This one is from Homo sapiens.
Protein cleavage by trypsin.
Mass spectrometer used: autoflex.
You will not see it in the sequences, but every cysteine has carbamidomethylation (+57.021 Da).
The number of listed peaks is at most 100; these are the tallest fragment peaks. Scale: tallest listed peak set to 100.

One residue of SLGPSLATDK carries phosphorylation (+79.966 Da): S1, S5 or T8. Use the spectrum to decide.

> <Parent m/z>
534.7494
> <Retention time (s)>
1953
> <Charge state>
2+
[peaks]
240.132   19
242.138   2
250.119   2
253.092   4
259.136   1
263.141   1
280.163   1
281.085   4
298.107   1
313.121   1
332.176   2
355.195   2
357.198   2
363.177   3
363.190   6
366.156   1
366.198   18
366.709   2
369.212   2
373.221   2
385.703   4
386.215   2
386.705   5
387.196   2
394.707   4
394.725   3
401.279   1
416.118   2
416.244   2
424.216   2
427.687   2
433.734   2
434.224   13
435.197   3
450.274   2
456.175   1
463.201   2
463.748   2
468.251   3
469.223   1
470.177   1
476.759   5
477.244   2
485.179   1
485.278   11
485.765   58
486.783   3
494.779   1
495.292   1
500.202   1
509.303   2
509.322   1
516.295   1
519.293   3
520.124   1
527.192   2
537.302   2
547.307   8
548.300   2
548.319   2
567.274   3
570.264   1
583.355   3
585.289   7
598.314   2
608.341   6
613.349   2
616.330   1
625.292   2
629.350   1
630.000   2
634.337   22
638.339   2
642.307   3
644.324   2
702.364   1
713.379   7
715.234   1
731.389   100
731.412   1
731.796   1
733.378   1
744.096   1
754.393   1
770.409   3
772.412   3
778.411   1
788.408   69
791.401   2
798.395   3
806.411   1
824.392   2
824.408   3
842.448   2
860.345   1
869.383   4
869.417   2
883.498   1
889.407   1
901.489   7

Position of the modification: S1. Written out: S[+79.9663]LGPSLATDK. Evidence: y6 at 634.337, y7 at 731.389 and y8 at 788.408. Fits S1. Does not fit S5. Putting the modification on S1 matches y6 at 634.337, y7 at 731.389 and y8 at 788.408; putting it on T8 does not.

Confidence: 0.99
Fragment matches:
731.389,y7
788.408,y8
485.765,p-H3PO4²⁺
634.337,y6
240.132,b3-H3PO4
366.198,y7²⁺
434.224,y4
547.307,y5
713.379,y7-H2O
901.489,y9
585.289,internal-PSLATD
608.341,b7-H3PO4
363.190,y3
253.092,a2
281.085,b2
385.703,y8-H2O²⁺
394.707,y8²⁺
824.408,b9-H3PO4
770.409,y8-H2O
537.302,b6-H3PO4
357.198,y7-H2O²⁺
369.212,internal-PSLA
424.216,b5-H3PO4
355.195,internal-LGPS
883.498,y9-H2O
616.330,y6-H2O